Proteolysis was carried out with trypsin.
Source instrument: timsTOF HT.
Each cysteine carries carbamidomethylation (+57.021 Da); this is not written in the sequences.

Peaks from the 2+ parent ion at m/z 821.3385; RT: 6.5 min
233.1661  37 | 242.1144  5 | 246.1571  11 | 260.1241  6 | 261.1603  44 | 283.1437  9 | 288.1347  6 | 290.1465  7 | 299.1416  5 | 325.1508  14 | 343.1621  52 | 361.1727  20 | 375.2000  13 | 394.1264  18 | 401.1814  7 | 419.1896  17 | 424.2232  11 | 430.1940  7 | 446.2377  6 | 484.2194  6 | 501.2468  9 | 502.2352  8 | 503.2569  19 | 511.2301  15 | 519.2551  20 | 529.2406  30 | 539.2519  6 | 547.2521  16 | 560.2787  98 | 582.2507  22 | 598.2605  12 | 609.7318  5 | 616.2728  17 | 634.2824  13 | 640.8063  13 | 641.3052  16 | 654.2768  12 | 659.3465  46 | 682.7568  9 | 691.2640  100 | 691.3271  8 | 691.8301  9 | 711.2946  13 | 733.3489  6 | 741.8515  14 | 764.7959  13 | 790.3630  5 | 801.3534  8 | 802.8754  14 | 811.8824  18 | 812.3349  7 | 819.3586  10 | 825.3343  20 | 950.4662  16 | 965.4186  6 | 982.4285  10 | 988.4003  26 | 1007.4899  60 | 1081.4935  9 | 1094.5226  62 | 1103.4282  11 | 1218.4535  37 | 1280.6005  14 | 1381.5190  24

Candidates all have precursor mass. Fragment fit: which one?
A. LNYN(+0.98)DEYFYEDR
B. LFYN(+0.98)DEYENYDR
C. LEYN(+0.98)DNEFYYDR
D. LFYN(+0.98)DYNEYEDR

Option D, LFYN(+0.98)DYNEYEDR. Matching the b and y ions to the spectrum gives 4 for A, 12 for B, 3 for C and 16 for D.

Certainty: near certain
Peaks accounted for: 233.17 [a2], 261.16 [b2], 290.15 [y2], 394.13 [int. YN(+0.98)D], 401.18 [y3-H2O], 419.19 [y3], 424.22 [b3], 539.25 [b4], 582.25 [y4], 609.73 [y9++], 654.28 [b5], 682.76 [y10-NH3++], 691.26 [y10++], 711.29 [y5], 764.80 [y11++], 812.33 [precursor-H2O++], 825.33 [y6], 988.40 [y7], 1103.43 [y8], 1218.45 [y9], 1381.52 [y10]